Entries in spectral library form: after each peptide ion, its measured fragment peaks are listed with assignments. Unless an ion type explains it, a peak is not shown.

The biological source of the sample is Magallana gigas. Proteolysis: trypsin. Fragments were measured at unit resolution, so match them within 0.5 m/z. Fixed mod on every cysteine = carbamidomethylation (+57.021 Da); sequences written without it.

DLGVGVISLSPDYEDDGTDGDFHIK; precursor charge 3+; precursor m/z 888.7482
286.27	4	b3
385.33	6	b4
523.38	4	b6-H2O
541.26	10	b6
654.43	9	b7
716.56	4	y6
741.53	7	b8
812.95	14	y23 3+
836.56	9	b9-H2O
853.69	9	y15-H2O 2+ or y15-NH3 2+
854.57	14	b9
855.67	7	b9 isotope
862.64	37	y15 2+
906.13	49	y16 2+
941.54	5	b10
962.71	28	y17 2+
989.60	4	y9
1006.18	66	y18 2+
1062.68	95	y19 2+
1112.25	16	y20 2+
1140.79	100	y21 2+
1218.90	10	y23 2+
Certainty: confident, 99%

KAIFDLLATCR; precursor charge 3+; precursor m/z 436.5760
175.12	12	y1
254.25	18	y4 2+
310.82	19	y5 2+
335.25	9	y2
344.94	19	b6 2+
392.24	17	b7-H2O 2+
401.36	80	b7 2+
424.73	32	y7 2+
430.60	24	p-H2O 3+
487.35	12	b9 2+
489.27	63	y4-H2O or y8-H2O 2+
507.22	77	y4
508.22	15	y4 isotope
575.32	25	b5
576.33	7	b5 isotope
620.41	8	y5
688.42	100	b6
689.42	23	b6 isotope
801.52	35	b7
802.47	9	b7 isotope
Certainty: confident, 99%

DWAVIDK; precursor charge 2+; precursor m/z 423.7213
244.20	5	y2-H2O
262.24	2	y2
274.21	16	a2
284.19	19	b2-H2O
302.20	36	b2
355.28	12	b3-H2O
373.18	10	b3
375.30	12	y3
456.39	11	y4-H2O
472.25	8	b4
473.38	3	b4 isotope
474.36	17	y4
475.35	3	y4 isotope
545.32	100	y5
546.32	17	y5 isotope
Certainty: fairly confident, 95%

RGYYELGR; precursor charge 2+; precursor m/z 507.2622
175.07	8	y1
215.07	6	y2-NH3
345.27	49	y3
497.93	100	p-H2O 2+
540.24	7	b4
637.37	7	y5
641.29	7	a5
652.36	10	b5-NH3
669.29	61	b5
670.28	18	b5 isotope
782.41	17	b6
800.45	6	y6
839.38	17	b7
857.40	25	y7
858.39	12	y7 isotope
Certainty: confident, 99%

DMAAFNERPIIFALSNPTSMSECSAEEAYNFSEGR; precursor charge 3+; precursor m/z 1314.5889
709.36	65	y6
710.47	20	y6 isotope
872.43	38	y7
935.69	21	b17-H2O 2+
943.58	45	y8
1072.50	37	y9
1076.58	85	y19 2+
1133.58	46	y20 2+
1201.49	29	y10
1202.56	17	y10 isotope
1258.61	29	b11
1272.56	17	y11
1359.65	32	y12
1360.73	31	y12 isotope
1399.15	19	y25 2+
1405.76	23	b12
1406.77	19	b12 isotope
1476.71	21	b13
1500.40	19	b27 2+
1519.69	49	y13
1520.60	31	y13 isotope
1535.90	51	b28 2+
1589.83	28	b14
1590.84	19	b14 isotope
1674.45	20	b30 2+
1735.82	35	y15
1748.08	29	b31 2+
1790.92	100	b16
1791.99	72	b16 isotope
Certainty: confident, 99%